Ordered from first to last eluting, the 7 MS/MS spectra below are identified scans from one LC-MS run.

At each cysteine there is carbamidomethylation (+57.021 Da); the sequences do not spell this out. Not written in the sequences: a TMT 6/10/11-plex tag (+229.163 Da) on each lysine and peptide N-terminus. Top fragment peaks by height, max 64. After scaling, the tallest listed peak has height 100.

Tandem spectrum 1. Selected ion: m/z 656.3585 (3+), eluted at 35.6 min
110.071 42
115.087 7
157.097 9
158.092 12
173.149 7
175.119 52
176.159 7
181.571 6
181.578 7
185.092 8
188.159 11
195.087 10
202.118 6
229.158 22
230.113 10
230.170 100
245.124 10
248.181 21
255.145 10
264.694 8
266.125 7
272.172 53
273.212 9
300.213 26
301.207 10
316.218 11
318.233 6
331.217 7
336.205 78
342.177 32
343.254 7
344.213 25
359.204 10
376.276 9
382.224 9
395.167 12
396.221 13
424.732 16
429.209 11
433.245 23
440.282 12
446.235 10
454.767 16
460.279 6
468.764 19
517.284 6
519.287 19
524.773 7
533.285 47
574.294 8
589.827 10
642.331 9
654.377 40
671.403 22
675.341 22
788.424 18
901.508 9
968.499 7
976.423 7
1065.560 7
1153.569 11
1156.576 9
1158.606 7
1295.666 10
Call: ARVDHGAEIITQSPSR picked at isotope +1 (0.99)
Labelled peaks:
110.071 42 imm. H
115.087 7 none
157.097 9 internal SP-CO
158.092 12 y1-NH3
173.149 7 none
175.119 52 y1
176.159 7 none
181.571 6 none
181.578 7 none
185.092 8 internal SP
188.159 11 none
195.087 10 internal HG
202.118 6 internal TQ-CO
229.158 22 b2^2+
230.113 10 internal TQ
230.170 100 cleaved tag
245.124 10 y2-NH3
248.181 21 none
255.145 10 none
264.694 8 none
266.125 7 internal HGA
272.172 53 none
273.212 9 a1
300.213 26 none
301.207 10 b1
316.218 11 none
318.233 6 none
331.217 7 none
336.205 78 b4^2+
342.177 32 y3-NH3
343.254 7 none
344.213 25 none
359.204 10 y3
376.276 9 none
382.224 9 none
395.167 12 internal HGAE
396.221 13 b5-NH3^2+
424.732 16 b6-NH3^2+
429.209 11 y4-NH3
433.245 23 b6^2+
440.282 12 b2-NH3
446.235 10 y4
454.767 16 none
460.279 6 none
468.764 19 b7^2+
517.284 6 none
519.287 19 none
524.773 7 b8-NH3^2+
533.285 47 b8^2+
574.294 8 y5
589.827 10 b9^2+
642.331 9 none
654.377 40 b4-NH3
671.403 22 b4
675.341 22 y6
788.424 18 y7
901.508 9 y8
968.499 7 none
976.423 7 none
1065.560 7 b8
1153.569 11 none
1156.576 9 none
1158.606 7 y11
1295.666 10 y12

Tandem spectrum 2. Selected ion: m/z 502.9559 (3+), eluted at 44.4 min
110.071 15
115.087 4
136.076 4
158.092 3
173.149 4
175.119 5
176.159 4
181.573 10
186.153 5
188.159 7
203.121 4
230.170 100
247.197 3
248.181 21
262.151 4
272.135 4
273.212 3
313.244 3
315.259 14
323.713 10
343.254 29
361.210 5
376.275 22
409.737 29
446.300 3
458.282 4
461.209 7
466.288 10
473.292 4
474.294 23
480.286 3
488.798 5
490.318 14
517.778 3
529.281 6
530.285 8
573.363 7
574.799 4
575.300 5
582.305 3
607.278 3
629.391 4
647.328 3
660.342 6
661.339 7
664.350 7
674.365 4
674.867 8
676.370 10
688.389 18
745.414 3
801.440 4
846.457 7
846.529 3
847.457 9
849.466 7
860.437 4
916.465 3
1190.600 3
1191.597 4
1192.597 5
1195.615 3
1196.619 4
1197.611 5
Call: LMVDGDRNK picked at isotope +1 (0.99)
Labelled peaks:
110.071 15 none
115.087 4 none
136.076 4 none
158.092 3 none
173.149 4 none
175.119 5 none
176.159 4 none
181.573 10 none
186.153 5 none
188.159 7 none
203.121 4 none
230.170 100 cleaved tag
247.197 3 none
248.181 21 none
262.151 4 none
272.135 4 none
273.212 3 none
313.244 3 none
315.259 14 a1
323.713 10 y3^2+
343.254 29 b1
361.210 5 none
376.275 22 y1
409.737 29 y5^2+
446.300 3 a2
458.282 4 none
461.209 7 none
466.288 10 none
473.292 4 y2-NH3
474.294 23 b2
480.286 3 none
488.798 5 none
490.318 14 y2
517.778 3 none
529.281 6 none
530.285 8 none
573.363 7 b3
574.799 4 none
575.300 5 none
582.305 3 y8^2+
607.278 3 none
629.391 4 y3-NH3
647.328 3 none
660.342 6 none
661.339 7 none
664.350 7 none
674.365 4 none
674.867 8 none
676.370 10 none
688.389 18 b4
745.414 3 b5
801.440 4 y5-NH3
846.457 7 none
846.529 3 none
847.457 9 none
849.466 7 none
860.437 4 b6
916.465 3 y6-NH3
1190.600 3 none
1191.597 4 none
1192.597 5 none
1195.615 3 none
1196.619 4 none
1197.611 5 none

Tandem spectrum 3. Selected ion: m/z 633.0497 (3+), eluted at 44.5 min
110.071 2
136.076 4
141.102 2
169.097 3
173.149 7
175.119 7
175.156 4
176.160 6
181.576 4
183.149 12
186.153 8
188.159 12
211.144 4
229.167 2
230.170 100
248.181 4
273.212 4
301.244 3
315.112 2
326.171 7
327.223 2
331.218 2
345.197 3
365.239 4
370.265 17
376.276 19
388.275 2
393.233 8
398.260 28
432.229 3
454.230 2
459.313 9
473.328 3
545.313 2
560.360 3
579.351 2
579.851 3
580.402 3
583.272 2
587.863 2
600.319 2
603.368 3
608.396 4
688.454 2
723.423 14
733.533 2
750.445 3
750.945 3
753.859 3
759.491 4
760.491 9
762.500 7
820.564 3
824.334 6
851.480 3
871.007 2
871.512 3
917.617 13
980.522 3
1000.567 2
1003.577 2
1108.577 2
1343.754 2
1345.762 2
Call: PAPIDQEPSKK (0.99)
Labelled peaks:
110.071 2 none
136.076 4 none
141.102 2 none
169.097 3 none
173.149 7 none
175.119 7 none
175.156 4 none
176.160 6 none
181.576 4 none
183.149 12 none
186.153 8 none
188.159 12 none
211.144 4 none
229.167 2 none
230.170 100 cleaved tag
248.181 4 none
273.212 4 none
301.244 3 none
315.112 2 none
326.171 7 internal PID
327.223 2 b1
331.218 2 none
345.197 3 none
365.239 4 none
370.265 17 a2
376.276 19 y1
388.275 2 none
393.233 8 none
398.260 28 b2
432.229 3 none
454.230 2 internal PIDQ
459.313 9 y4^2+
473.328 3 none
545.313 2 none
560.360 3 none
579.351 2 y6-NH3^2+
579.851 3 none
580.402 3 a4
583.272 2 internal PIDQE
587.863 2 y6^2+
600.319 2 none
603.368 3 none
608.396 4 b4
688.454 2 none
723.423 14 b5
733.533 2 y2
750.445 3 y9^2+
750.945 3 y9^2+ isotope
753.859 3 none
759.491 4 none
760.491 9 none
762.500 7 none
820.564 3 y3
824.334 6 none
851.480 3 b6
871.007 2 none
871.512 3 none
917.617 13 y4
980.522 3 b7
1000.567 2 none
1003.577 2 none
1108.577 2 none
1343.754 2 none
1345.762 2 none

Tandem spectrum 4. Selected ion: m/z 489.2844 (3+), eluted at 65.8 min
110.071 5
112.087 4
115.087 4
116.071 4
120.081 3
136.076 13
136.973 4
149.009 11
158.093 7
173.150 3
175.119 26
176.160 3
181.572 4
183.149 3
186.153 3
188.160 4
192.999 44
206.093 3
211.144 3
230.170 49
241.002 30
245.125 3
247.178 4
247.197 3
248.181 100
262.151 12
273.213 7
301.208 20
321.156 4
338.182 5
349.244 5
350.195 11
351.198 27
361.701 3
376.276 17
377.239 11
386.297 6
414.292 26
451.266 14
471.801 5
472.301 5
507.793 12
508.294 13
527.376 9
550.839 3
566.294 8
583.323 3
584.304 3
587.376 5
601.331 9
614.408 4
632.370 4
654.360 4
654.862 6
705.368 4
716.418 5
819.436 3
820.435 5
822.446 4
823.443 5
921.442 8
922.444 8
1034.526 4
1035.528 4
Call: AILSERDLYR picked at isotope +1 (0.99)
Labelled peaks:
110.071 5 none
112.087 4 imm. R-NH3
115.087 4 none
116.071 4 none
120.081 3 none
136.076 13 imm. Y
136.973 4 none
149.009 11 none
158.093 7 y1-NH3
173.150 3 none
175.119 26 y1
176.160 3 none
181.572 4 none
183.149 3 none
186.153 3 none
188.160 4 none
192.999 44 none
206.093 3 none
211.144 3 none
230.170 49 cleaved tag
241.002 30 none
245.125 3 none
247.178 4 none
247.197 3 none
248.181 100 none
262.151 12 none
273.213 7 a1
301.208 20 b1
321.156 4 y2-NH3
338.182 5 y2
349.244 5 none
350.195 11 none
351.198 27 none
361.701 3 y5^2+
376.276 17 none
377.239 11 none
386.297 6 a2
414.292 26 b2
451.266 14 y3
471.801 5 none
472.301 5 none
507.793 12 b7^2+
508.294 13 b7^2+ isotope
527.376 9 b3
550.839 3 none
566.294 8 y4
583.323 3 none
584.304 3 none
587.376 5 none
601.331 9 none
614.408 4 b4
632.370 4 none
654.360 4 none
654.862 6 none
705.368 4 y5-NH3
716.418 5 none
819.436 3 none
820.435 5 none
822.446 4 none
823.443 5 none
921.442 8 y7-NH3
922.444 8 y7-NH3 isotope
1034.526 4 y8-NH3
1035.528 4 y8-NH3 isotope

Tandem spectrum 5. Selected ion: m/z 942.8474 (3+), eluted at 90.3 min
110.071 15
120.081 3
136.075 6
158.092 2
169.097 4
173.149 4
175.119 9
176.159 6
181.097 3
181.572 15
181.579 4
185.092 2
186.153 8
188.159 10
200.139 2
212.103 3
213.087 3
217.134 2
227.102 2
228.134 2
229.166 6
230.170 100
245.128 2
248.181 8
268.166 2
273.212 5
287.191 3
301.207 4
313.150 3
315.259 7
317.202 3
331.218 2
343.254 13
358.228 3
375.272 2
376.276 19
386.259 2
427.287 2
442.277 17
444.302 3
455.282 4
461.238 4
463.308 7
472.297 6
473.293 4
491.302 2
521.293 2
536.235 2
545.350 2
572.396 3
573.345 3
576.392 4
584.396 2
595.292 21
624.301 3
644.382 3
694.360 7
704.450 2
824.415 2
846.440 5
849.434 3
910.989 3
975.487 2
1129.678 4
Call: LQ[+0.9840]TASDESYKDPTNIQLSK (0.99)
Labelled peaks:
110.071 15 none
120.081 3 none
136.075 6 imm. Y
158.092 2 none
169.097 4 none
173.149 4 none
175.119 9 none
176.159 6 none
181.097 3 none
181.572 15 none
181.579 4 none
185.092 2 none
186.153 8 none
188.159 10 none
200.139 2 none
212.103 3 none
213.087 3 none
217.134 2 none
227.102 2 none
228.134 2 none
229.166 6 none
230.170 100 cleaved tag
245.128 2 none
248.181 8 none
268.166 2 none
273.212 5 none
287.191 3 none
301.207 4 none
313.150 3 internal PTN
315.259 7 a1
317.202 3 none
331.218 2 none
343.254 13 b1
358.228 3 none
375.272 2 none
376.276 19 y1
386.259 2 none
427.287 2 none
442.277 17 none
444.302 3 a2
455.282 4 none
461.238 4 none
463.308 7 y2
472.297 6 b2
473.293 4 none
491.302 2 none
521.293 2 none
536.235 2 none
545.350 2 a3
572.396 3 none
573.345 3 b3
576.392 4 y3
584.396 2 none
595.292 21 none
624.301 3 none
644.382 3 b4
694.360 7 none
704.450 2 y4
824.415 2 none
846.440 5 b6
849.434 3 b11^2+
910.989 3 none
975.487 2 b7
1129.678 4 y8

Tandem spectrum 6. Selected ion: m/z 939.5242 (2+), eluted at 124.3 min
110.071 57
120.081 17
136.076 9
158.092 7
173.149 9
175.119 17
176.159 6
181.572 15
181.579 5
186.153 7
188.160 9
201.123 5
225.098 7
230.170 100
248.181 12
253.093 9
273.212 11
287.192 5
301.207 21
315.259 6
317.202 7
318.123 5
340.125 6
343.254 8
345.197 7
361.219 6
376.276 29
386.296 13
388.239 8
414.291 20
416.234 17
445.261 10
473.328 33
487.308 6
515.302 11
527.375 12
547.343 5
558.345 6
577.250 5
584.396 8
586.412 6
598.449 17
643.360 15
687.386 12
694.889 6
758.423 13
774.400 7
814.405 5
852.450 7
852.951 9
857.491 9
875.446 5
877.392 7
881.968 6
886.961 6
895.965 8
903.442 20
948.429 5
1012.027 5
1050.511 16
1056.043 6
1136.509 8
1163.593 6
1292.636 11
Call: GEVQMEFIQ[+0.9840]LPK (0.99)
Labelled peaks:
110.071 57 none
120.081 17 imm. F
136.076 9 none
158.092 7 none
173.149 9 none
175.119 17 none
176.159 6 none
181.572 15 none
181.579 5 none
186.153 7 none
188.160 9 none
201.123 5 none
225.098 7 none
230.170 100 cleaved tag
248.181 12 none
253.093 9 none
273.212 11 none
287.192 5 b1
301.207 21 none
315.259 6 none
317.202 7 none
318.123 5 none
340.125 6 none
343.254 8 none
345.197 7 none
361.219 6 none
376.276 29 y1
386.296 13 none
388.239 8 a2
414.291 20 none
416.234 17 b2
445.261 10 none
473.328 33 y2
487.308 6 a3
515.302 11 b3
527.375 12 none
547.343 5 none
558.345 6 none
577.250 5 none
584.396 8 none
586.412 6 y3
598.449 17 none
643.360 15 b4
687.386 12 none
694.889 6 none
758.423 13 none
774.400 7 b5
814.405 5 none
852.450 7 none
852.951 9 none
857.491 9 none
875.446 5 a6
877.392 7 none
881.968 6 none
886.961 6 none
895.965 8 none
903.442 20 b6
948.429 5 none
1012.027 5 none
1050.511 16 b7
1056.043 6 none
1136.509 8 none
1163.593 6 b8
1292.636 11 b9

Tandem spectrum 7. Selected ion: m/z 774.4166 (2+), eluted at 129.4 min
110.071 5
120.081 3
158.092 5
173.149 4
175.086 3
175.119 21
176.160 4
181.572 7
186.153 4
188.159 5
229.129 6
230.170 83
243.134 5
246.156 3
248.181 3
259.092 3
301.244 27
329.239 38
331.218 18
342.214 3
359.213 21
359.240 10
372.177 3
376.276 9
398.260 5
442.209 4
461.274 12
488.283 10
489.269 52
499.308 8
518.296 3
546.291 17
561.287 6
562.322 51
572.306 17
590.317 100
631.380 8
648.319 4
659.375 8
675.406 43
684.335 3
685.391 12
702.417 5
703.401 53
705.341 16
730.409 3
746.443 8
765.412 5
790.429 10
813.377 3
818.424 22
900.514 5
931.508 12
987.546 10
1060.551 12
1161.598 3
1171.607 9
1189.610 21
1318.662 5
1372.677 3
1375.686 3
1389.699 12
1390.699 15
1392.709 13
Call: EW[+15.9949]SGLLEELAR (0.90)
Labelled peaks:
110.071 5 none
120.081 3 none
158.092 5 y1-NH3
173.149 4 none
175.086 3 none
175.119 21 y1
176.160 4 none
181.572 7 none
186.153 4 none
188.159 5 none
229.129 6 y2-NH3
230.170 83 cleaved tag
243.134 5 none
246.156 3 y2
248.181 3 none
259.092 3 none
301.244 27 none
329.239 38 none
331.218 18 a1
342.214 3 y3-NH3
359.213 21 b1
359.240 10 y3
372.177 3 internal LEE
376.276 9 none
398.260 5 none
442.209 4 none
461.274 12 none
488.283 10 y4
489.269 52 none
499.308 8 none
518.296 3 none
546.291 17 none
561.287 6 b2
562.322 51 none
572.306 17 none
590.317 100 none
631.380 8 none
648.319 4 b3
659.375 8 none
675.406 43 none
684.335 3 none
685.391 12 none
702.417 5 none
703.401 53 none
705.341 16 b4
730.409 3 y6
746.443 8 none
765.412 5 prec-H2O^2+
790.429 10 a5
813.377 3 none
818.424 22 b5
900.514 5 y8
931.508 12 b6
987.546 10 y9
1060.551 12 b7
1161.598 3 none
1171.607 9 y10-H2O
1189.610 21 none
1318.662 5 none
1372.677 3 none
1375.686 3 none
1389.699 12 none
1390.699 15 none
1392.709 13 none

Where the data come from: The analysed material came from Mus musculus. Digest: trypsin. For these measurements the instrument was Orbitrap Eclipse and fragmentation was done by HCD.